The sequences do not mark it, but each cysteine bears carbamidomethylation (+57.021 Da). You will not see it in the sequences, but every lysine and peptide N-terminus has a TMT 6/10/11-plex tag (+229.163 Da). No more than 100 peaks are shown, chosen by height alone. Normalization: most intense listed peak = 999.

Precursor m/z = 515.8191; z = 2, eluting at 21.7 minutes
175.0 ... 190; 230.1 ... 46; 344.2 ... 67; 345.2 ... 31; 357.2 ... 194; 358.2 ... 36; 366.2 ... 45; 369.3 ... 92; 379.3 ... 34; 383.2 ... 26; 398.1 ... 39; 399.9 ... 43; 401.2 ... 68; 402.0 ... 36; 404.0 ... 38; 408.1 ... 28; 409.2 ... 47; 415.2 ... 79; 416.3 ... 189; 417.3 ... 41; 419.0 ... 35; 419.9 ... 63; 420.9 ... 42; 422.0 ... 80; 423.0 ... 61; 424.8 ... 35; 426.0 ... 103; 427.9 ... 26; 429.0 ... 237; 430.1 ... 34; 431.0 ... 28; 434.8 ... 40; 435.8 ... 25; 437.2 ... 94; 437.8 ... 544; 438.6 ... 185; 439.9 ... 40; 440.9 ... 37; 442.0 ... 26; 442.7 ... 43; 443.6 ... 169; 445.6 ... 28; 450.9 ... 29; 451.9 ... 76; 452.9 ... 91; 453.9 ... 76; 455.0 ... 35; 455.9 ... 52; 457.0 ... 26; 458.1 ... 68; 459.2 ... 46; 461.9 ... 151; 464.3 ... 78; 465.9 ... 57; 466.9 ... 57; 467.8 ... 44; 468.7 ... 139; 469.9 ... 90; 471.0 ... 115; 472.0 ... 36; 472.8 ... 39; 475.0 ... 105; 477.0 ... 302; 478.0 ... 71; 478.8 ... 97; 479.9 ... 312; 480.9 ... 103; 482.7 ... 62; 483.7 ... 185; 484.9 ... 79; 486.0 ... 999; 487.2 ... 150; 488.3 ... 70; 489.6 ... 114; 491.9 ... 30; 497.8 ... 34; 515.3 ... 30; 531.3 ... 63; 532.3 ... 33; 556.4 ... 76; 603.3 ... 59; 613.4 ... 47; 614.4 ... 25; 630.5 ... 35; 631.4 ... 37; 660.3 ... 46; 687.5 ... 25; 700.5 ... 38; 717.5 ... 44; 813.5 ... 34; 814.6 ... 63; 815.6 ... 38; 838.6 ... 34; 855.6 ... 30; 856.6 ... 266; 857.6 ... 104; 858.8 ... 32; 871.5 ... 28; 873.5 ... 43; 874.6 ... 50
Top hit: NVIGSRR [85%]
Formula: C40[13C]4H80N15[15N]O12
Calculated mass: 1029.6246 Da
Intensity explained: 14%
Bonds covered: 4 of 6
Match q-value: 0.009
Precursor neutral mass: 1029.624 Da
Assigned peaks: 175.0 y1 +R, 475.0 y4 +GSR, 556.4 b3 +NVI, 613.4 b4 +G, 700.5 b5 +S, 856.6 b6 +R, 429.0 b6(2+), 838.6 b6-H2O, 415.2 a2, 857.6 b6 13C

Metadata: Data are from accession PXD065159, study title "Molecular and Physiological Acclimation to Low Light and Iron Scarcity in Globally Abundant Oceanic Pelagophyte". Sample origin: Pelagomonas calceolata. Experimental condition: strain: CCMP1756; material: cells; medium: Aquil synthetic seawater; mixed conditions: iron replete, deplete and resupply at high and low light, day and night, plus pooled reference; fraction: 4. Protein digestion was performed with trypsin. Setup: LTQ Orbitrap Velos, CID. Low-resolution MS/MS; allow 0.5 m/z on fragment masses.